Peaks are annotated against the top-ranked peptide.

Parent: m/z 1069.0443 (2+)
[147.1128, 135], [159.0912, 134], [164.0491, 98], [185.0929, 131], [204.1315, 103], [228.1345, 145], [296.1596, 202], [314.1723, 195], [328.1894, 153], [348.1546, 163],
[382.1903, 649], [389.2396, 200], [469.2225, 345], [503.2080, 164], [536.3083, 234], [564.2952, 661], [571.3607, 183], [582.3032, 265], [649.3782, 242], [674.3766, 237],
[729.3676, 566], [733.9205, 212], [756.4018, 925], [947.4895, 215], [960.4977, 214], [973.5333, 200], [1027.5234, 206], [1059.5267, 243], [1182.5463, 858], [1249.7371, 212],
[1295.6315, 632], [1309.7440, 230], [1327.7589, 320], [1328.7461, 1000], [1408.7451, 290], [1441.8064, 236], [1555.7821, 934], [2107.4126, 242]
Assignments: y1 +K at 147.1128, y3 +LE at 389.2396, y4 +F at 536.3083, y10 at 1182.5463, y11 +I at 1295.6315, y13 +FL at 1555.7821, b3 +MIH at 382.1903, b4 +S at 469.2225, b5 +L at 582.3032, b5-H2O at 564.2952, int. IN at 228.1345
Sequences that fit:
1. MIHSLFLINC[+57.0215]SGDIFLEK	0.99
PTMs: carbamidomethylation on C10
Molecular formula: C97H153N23O27S2
Monoisotopic mass: 2136.0748 Da
Intensity explained: 41%
Backbone bonds with an ion: 8 of 17
Source protein: AP-3 complex subunit mu-1 (AP3M1, Q9Y2T2)
Residues: 1-18

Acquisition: organism=Homo sapiens. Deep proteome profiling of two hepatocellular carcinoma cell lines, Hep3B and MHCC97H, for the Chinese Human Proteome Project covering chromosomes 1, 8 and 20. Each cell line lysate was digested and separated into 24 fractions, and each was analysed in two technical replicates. Fragmentation method: HCD.